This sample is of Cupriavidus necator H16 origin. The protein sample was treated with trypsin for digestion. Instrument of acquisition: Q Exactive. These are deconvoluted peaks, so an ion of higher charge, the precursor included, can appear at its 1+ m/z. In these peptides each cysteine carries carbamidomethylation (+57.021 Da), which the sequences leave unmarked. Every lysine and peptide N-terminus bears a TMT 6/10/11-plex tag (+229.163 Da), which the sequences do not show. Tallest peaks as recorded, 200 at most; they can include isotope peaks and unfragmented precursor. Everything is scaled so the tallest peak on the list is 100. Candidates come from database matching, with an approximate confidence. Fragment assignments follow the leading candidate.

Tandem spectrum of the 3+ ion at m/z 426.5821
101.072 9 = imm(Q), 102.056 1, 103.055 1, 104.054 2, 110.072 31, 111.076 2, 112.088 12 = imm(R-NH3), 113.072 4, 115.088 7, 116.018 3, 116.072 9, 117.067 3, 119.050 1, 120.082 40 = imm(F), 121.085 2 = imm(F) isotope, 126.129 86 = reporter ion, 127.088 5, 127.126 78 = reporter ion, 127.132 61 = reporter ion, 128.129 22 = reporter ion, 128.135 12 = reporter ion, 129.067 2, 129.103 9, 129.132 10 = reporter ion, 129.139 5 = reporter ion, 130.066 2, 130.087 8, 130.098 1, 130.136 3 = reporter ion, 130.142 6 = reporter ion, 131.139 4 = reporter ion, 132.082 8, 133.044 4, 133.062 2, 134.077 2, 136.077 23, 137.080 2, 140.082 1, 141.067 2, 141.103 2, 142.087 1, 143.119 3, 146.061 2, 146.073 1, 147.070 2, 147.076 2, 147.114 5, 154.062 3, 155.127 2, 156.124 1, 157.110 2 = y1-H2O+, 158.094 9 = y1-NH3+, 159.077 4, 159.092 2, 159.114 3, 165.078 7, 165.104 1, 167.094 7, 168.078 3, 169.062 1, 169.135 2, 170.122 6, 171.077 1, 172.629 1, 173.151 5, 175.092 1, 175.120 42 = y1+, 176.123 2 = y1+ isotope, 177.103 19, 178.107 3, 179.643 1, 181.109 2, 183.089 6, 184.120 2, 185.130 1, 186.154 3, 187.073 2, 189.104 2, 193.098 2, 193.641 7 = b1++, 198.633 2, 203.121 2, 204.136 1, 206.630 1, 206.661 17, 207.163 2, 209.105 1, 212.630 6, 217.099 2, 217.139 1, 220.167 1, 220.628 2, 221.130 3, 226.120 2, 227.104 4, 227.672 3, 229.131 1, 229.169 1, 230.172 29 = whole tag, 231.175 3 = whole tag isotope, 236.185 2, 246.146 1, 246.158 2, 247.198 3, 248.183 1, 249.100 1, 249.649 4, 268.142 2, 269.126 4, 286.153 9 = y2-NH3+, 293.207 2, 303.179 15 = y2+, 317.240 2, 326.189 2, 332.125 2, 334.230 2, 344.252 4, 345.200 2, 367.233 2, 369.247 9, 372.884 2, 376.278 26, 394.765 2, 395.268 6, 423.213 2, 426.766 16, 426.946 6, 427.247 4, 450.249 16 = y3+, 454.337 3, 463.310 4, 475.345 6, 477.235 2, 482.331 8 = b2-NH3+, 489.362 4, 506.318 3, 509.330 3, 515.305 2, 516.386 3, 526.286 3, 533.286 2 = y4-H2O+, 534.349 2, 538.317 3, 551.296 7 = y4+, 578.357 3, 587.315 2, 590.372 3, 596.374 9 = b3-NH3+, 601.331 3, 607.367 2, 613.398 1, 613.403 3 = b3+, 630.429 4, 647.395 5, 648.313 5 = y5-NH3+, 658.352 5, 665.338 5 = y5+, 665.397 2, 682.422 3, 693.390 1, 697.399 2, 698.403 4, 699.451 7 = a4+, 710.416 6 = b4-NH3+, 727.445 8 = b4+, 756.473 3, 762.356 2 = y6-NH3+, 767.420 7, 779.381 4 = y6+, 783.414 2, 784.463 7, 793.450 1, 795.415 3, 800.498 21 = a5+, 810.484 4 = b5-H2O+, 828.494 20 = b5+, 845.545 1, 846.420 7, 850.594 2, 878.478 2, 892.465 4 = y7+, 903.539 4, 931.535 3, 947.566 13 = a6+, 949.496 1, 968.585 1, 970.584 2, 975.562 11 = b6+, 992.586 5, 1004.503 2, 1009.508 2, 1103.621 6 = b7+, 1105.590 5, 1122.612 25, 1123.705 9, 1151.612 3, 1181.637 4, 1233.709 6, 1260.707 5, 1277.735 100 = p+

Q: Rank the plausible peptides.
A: RINNTFQR (99%)

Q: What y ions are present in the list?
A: y1, y2, y3, y4, y5, y6 and y7.

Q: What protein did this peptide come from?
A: Isocitrate lyase (iclB, Q0K9J7), residues 120 to 127.